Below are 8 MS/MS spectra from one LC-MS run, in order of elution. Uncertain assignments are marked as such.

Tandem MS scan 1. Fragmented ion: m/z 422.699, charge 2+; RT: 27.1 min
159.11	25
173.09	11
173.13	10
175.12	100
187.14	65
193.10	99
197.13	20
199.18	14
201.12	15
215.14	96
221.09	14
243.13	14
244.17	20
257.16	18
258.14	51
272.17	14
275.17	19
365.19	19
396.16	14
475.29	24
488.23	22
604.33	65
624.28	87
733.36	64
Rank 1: no confident match

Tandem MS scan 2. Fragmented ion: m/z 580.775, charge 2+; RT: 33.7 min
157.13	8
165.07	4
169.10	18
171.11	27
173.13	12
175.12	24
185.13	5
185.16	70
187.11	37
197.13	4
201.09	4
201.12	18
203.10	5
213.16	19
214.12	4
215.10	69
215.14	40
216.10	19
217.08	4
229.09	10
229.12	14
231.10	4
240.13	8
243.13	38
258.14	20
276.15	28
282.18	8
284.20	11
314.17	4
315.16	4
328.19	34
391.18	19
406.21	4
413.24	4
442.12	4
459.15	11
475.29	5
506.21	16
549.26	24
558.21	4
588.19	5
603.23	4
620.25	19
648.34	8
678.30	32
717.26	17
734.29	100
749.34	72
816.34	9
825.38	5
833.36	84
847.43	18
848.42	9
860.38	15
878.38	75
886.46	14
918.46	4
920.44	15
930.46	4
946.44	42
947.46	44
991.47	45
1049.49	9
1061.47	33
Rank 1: unidentified

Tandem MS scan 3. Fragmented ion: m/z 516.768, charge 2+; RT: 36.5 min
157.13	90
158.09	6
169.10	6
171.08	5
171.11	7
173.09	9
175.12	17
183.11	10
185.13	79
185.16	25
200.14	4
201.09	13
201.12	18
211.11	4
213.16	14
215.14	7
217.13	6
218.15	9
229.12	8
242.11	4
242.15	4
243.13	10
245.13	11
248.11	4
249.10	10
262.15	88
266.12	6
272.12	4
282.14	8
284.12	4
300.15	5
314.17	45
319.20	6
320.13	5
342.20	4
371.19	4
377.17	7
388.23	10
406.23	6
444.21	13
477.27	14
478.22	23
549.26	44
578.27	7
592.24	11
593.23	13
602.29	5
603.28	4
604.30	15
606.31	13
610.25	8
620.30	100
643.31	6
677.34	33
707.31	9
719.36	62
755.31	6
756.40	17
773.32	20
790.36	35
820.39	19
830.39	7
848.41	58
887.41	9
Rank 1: AEIVAASESR
Match confidence: 0.95
Also possible: nothing close
Mods: none | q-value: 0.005
Annotation: 175.12 (y1), 262.15 (y2), 478.22 (y4), 549.26 (y5), 620.30 (y6), 719.36 (y7), 201.09 (b2), 314.17 (b3), 158.09 (y1-NH3), 245.13 (y2-NH3), 602.29 (y6-H2O), 603.28 (y6-NH3), 173.09 (a2), 242.15 (internal VAA), 342.20 (internal EIV)

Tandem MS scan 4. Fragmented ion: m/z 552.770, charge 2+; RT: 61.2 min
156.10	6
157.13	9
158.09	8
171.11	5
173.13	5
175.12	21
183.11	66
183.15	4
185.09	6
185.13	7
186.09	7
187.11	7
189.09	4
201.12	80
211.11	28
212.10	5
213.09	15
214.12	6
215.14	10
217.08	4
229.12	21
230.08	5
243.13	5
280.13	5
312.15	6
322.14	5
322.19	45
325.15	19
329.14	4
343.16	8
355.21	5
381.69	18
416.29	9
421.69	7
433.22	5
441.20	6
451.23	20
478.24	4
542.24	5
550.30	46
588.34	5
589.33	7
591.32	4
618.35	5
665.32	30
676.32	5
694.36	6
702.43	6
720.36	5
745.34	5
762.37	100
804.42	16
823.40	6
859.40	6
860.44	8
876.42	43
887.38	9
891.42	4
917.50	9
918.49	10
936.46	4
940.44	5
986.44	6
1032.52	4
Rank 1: EVNPDVEFR
Match confidence: 0.99
Also possible: nothing close
Mods: none | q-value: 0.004
Annotation: 175.12 (y1), 322.19 (y2), 451.23 (y3), 550.30 (y4), 665.32 (y5), 762.37 (y6), 381.69 (y6++), 876.42 (y7), 229.12 (b2), 343.16 (b3), 158.09 (y1-NH3), 433.22 (y3-H2O), 745.34 (y6-NH3), 859.40 (y7-NH3), 211.11 (b2-H2O), 325.15 (b3-H2O), 201.12 (a2), 185.09 (internal PD-CO), 212.10 (internal NP), 213.09 (internal PD), 214.12 (internal VN), 312.15 (internal PDV), 441.20 (internal PDVE)

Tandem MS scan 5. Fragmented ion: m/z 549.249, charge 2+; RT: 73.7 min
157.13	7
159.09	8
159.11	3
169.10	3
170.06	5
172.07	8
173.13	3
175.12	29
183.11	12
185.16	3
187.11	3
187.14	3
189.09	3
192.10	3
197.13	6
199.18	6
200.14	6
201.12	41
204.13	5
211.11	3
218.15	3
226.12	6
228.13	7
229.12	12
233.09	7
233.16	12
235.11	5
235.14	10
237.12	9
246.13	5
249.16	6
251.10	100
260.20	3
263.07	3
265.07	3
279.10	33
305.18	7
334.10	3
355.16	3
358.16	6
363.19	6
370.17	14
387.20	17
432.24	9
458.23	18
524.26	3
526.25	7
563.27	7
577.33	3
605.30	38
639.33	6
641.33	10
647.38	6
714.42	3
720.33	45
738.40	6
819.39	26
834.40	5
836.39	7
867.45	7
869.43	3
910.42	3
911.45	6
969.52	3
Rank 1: DYVDFAPDR
Match confidence: 0.95
Also possible: nothing close
Mods: none | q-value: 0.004
Annotation: 175.12 (y1), 387.20 (y3), 458.23 (y4), 605.30 (y5), 720.33 (y6), 819.39 (y7), 279.10 (b2), 370.17 (y3-NH3), 251.10 (a2), 169.10 (internal AP)

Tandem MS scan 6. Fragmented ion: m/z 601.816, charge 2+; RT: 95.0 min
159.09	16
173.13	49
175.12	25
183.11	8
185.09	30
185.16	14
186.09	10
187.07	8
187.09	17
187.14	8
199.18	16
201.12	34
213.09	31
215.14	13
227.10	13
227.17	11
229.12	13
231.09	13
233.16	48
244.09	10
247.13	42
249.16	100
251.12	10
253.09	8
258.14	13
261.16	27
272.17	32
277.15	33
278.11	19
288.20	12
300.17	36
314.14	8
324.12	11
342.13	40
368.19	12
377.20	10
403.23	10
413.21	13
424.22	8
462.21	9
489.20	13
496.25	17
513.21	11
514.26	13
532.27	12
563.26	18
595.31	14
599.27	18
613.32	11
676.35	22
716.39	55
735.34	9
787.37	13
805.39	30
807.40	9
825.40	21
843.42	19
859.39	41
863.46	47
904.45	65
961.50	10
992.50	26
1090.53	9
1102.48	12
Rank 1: TVGAGQVTEILD
Match confidence: 0.90
Also possible: nothing close
Mods: none | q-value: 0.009
Annotation: 247.13 (y2), 201.12 (b2), 258.14 (b3), 514.26 (b6), 613.32 (b7), 843.42 (b9), 229.12 (y2-H2O), 183.11 (b2-H2O), 368.19 (b5-H2O), 496.25 (b6-H2O), 595.31 (b7-H2O), 825.40 (b9-H2O), 173.13 (a2)

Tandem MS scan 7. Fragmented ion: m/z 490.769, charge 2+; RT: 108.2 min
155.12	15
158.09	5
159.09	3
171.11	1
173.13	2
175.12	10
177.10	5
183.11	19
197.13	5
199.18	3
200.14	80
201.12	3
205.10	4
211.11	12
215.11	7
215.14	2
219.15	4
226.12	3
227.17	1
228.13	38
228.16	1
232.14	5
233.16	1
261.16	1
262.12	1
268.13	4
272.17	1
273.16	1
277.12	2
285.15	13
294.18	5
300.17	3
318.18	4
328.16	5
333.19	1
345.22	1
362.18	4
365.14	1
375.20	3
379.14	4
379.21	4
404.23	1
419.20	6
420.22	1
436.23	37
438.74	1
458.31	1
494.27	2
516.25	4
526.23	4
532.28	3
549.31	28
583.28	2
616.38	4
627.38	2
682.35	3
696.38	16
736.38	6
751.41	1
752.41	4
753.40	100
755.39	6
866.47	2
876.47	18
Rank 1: NLGFIGFGR
Match confidence: 0.99
Also possible: nothing close
Mods: none | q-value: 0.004
Annotation: 175.12 (y1), 232.14 (y2), 379.21 (y3), 436.23 (y4), 549.31 (y5), 696.38 (y6), 753.40 (y7), 228.13 (b2), 285.15 (b3), 158.09 (y1-NH3), 215.11 (y2-NH3), 362.18 (y3-NH3), 419.20 (y4-NH3), 532.28 (y5-NH3), 211.11 (b2-NH3), 268.13 (b3-NH3), 200.14 (a2), 171.11 (internal LG), 177.10 (internal GF-CO), 205.10 (internal GF), 233.16 (internal FI-CO), 261.16 (internal FI), 262.12 (internal GFG), 318.18 (internal LGF), 375.20 (internal GFIG)

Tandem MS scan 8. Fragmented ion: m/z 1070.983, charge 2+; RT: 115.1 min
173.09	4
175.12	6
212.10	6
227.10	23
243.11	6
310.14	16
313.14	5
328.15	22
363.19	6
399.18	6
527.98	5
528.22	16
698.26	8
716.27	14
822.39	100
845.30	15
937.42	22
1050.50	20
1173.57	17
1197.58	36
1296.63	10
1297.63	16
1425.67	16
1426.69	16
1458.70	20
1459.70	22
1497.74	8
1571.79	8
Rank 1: DSDPETAEVFLDPNTFSEK
Match confidence: 0.90
Also possible: nothing close
Mods: none | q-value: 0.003
Annotation: 363.19 (y3), 822.39 (y7), 937.42 (y8), 1050.50 (y9), 1197.58 (y10), 1296.63 (y11), 1425.67 (y12), 716.27 (b7), 845.30 (b8), 698.26 (b7-H2O), 173.09 (internal TA), 212.10 (internal PN), 227.10 (internal PE), 310.14 (internal PET-H2O), 328.15 (internal PET), 399.18 (internal PETA), 528.22 (internal PETAE)

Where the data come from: enzyme=trypsin. The peptides were measured on Q Exactive.